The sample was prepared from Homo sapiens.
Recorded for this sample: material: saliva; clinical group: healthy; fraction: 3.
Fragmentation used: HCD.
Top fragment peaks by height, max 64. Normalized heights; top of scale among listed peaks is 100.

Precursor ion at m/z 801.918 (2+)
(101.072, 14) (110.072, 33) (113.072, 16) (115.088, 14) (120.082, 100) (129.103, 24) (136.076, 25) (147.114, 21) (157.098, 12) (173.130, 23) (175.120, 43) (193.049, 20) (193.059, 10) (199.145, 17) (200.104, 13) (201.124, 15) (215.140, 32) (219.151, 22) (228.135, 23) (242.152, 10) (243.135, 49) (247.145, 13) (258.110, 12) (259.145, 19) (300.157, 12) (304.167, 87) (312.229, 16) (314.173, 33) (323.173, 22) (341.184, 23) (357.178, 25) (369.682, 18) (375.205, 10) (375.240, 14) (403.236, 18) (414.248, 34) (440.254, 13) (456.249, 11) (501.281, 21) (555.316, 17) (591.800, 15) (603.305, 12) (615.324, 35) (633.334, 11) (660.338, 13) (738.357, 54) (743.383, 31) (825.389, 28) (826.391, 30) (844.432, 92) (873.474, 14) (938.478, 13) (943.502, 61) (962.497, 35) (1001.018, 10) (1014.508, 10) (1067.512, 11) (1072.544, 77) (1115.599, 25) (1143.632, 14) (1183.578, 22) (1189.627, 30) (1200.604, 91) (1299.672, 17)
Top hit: GVFVQEVTQNSPAAR
Certainty: 0.99
Modified residues: none | Formula: C69H111N21O23 | Theoretical neutral mass: 1601.8162 Da | Explained intensity: 57% | Bonds covered: 11 of 14 | Measured neutral mass: 1601.821 Da
Peak identities:
101.072 Q immonium
120.082 F immonium
129.103 a2+
157.098 b2+
173.130 internal VT-CO
175.120 y1+
201.124 internal VT
219.151 internal VF-CO
228.135 internal VQ
247.145 internal VF
258.110 internal QE
304.167 b3+
357.178 internal VQE
375.205 internal FVQ
375.240 a4+
403.236 b4+
414.248 y4+
456.249 internal VQEV
501.281 y5+
591.800 y11-H2O++
615.324 y6+
660.338 b6+
743.383 y7+
844.432 y8+
943.502 y9+
1072.544 y10+
1183.578 y11-NH3+
1200.604 y11+
1299.672 y12+